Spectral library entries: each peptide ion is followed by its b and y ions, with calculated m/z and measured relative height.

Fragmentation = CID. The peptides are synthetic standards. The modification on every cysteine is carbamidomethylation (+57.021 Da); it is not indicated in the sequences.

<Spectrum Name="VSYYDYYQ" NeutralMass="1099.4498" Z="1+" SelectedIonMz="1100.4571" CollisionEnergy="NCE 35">
<mz>473.203 513.234 588.230 628.261 751.293 791.325 914.357 954.388 1001.389</mz>
<int>4 3 5 11 9 46 16 100 2</int>
<label>"y(3)" "b(4)" "y(4)" "b(5)" "y(5)" "b(6)" "y(6)" "b(7)" "y(7)"</label>
</Spectrum>

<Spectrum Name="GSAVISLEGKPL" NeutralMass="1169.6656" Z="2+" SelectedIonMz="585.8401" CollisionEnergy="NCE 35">
<mz>229.155 315.166 357.250 414.271 428.250 428.761 471.766 515.282 520.293 543.314 557.329 628.366 656.398 743.430 757.409 814.430 856.514 942.525</mz>
<int>48 3 4 9 6 1 1 4 6 6 2 5 3 11 9 5 7 100</int>
<label>"y(2)" "b(4)" "y(3)" "y(4)" "b(5)" "y(8)²⁺" "b(10)²⁺" "b(6)" "b(11)²⁺" "y(5)" "y(11)²⁺" "b(7)" "y(6)" "y(7)" "b(8)" "b(9)" "y(8)" "b(10)"</label>
</Spectrum>

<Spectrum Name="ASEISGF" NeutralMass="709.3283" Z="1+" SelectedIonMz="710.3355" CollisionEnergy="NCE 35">
<mz>288.119 310.140 401.203 423.224 488.235 545.257 552.266 639.298</mz>
<int>27 9 92 32 82 100 17 3</int>
<label>"b(3)" "y(3)" "b(4)" "y(4)" "b(5)" "b(6)" "y(5)" "y(6)"</label>
</Spectrum>

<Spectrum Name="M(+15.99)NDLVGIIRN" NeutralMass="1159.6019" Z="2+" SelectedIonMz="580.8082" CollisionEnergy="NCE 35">
<mz>262.086 289.162 377.113 402.246 450.269 490.197 507.291 514.781 515.330 572.352 589.265 646.286 671.420 759.371 784.504 872.455 899.531 1013.574 1028.556</mz>
<int>6 14 13 57 2 25 3 47 25 100 10 4 32 29 12 13 8 1 7</int>
<label>"b(2)" "y(2)" "b(3)" "y(3)" "y(8)²⁺" "b(4)" "y(9)²⁺" "b(9)²⁺" "y(4)" "y(5)" "b(5)" "b(6)" "y(6)" "b(7)" "y(7)" "b(8)" "y(8)" "y(9)" "b(9)"</label>
</Spectrum>

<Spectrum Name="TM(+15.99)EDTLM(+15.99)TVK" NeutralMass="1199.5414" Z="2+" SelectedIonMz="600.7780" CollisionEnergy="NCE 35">
<mz>246.181 249.090 347.229 378.133 476.736 493.160 494.264 550.254 607.348 707.292 708.396 823.423 854.327 952.466 955.375 1054.443 1099.501</mz>
<int>2 18 8 8 1 8 13 19 4 3 17 28 3 100 2 5 1</int>
<label>"y(2)" "b(2)" "y(3)" "b(3)" "y(8)²⁺" "b(4)" "y(4)" "y(9)²⁺" "y(5)" "b(6)" "y(6)" "y(7)" "b(7)" "y(8)" "b(8)" "b(9)" "y(9)"</label>
</Spectrum>